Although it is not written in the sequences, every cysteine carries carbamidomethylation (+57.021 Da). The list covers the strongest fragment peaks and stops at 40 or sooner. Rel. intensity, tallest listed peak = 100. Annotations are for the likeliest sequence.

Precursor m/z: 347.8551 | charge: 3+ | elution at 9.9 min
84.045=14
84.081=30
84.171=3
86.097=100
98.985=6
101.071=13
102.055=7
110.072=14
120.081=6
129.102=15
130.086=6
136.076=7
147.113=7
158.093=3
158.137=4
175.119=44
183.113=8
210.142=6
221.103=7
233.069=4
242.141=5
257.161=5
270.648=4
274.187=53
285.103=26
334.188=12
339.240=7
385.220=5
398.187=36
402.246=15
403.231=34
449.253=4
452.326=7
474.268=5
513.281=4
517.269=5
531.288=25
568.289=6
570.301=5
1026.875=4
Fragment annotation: 175.119 [y1+ +R], 274.187 [y2+ +V], 403.231 [y3+ +E], 474.268 [y4+ +A], 531.288 [y5+ +G], 285.103 [b2+ +M(ox)H], 398.187 [b3+ +L], 568.289 [b5+ +LG], 158.093 [y1-NH3+], 257.161 [y2-NH3+], 385.220 [y3-H2O+], 513.281 [y5-H2O+], 221.103 [b2-CH4SO+], 334.188 [b3-CH4SO+], 84.045 [immonium E-H2O], 86.097 [immonium L/I], 102.055 [immonium E], 110.072 [immonium H]
ID: M(ox)HLLGAEVR, confident
Chemical formula: C44H76N14O13S | Calculated monoisotopic mass: 1040.5437 Da | Precursor error: -0.2 ppm | Explained intensity: 70% | Bonds covered: 7 of 8 | Protein: Tryptophan synthase beta chain (trpB, P56142) | Protein positions: 147-155 | Species: Helicobacter pylori | Order not fixed by the main ion series: M1-H2

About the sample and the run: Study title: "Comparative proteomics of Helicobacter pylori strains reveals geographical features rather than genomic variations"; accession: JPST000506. Recorded for this sample: organism: Helicobacter pylori. Digested with trypsin.